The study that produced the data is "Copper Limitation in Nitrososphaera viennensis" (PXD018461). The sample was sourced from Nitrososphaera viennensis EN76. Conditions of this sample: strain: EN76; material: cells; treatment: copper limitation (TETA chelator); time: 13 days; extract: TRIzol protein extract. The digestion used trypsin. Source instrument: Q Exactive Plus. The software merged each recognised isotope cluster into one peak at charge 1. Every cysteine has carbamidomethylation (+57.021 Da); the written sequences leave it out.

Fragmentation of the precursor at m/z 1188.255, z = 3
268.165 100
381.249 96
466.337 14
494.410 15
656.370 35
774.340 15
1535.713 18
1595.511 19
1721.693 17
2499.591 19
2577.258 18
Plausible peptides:
#1 PVAILPDVSEQHCIGCALCVEICTALGPDVLR 60%
Annotated peaks: 656.370 is y6+ | 268.165 is b3+ | 381.249 is b4+